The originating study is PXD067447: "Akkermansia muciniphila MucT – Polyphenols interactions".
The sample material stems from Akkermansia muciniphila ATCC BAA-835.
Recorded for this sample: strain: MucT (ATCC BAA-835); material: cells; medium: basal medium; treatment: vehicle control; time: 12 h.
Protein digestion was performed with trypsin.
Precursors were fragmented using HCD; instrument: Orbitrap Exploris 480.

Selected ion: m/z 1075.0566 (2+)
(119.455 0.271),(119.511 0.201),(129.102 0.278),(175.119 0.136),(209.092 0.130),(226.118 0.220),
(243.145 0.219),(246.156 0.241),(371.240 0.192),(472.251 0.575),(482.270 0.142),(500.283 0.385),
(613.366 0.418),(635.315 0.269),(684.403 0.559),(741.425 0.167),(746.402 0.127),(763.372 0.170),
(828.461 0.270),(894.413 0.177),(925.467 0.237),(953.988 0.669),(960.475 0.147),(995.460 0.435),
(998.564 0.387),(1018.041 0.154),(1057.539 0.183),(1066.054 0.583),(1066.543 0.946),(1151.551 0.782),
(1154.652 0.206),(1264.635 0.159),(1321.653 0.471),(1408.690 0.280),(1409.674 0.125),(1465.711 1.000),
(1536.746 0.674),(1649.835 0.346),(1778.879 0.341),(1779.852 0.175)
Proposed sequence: NKKELAGSGIGVTMQYPEAR (99%)
Modified residues: none
Elemental formula: C92H153N27O30S
Precursor error: -0.5 ppm
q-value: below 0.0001
Organism: Akkermansia muciniphila
Order not shown by the fragments: G11-V12, P17-E18
Fragment matches: y1 (175.12), b2-NH3 (226.12), b2 (243.15), y2 (246.16), b3 (371.24), y4 (472.25), b4-H2O (482.27), b4 (500.28), b5 (613.37), y5 (635.32), b6 (684.40), b7 (741.43), y6 (763.37), b8 (828.46), y7 (894.41), y18^2+ (953.99), y8 (995.46), b10 (998.56), y19^2+ (1018.04), prec-H2O^2+ (1066.05), prec-NH3^2+ (1066.54), y10 (1151.55), b12 (1154.65), y11 (1264.64), y12 (1321.65), y13 (1408.69), y14 (1465.71), y15 (1536.75), y16 (1649.84), y17 (1778.88)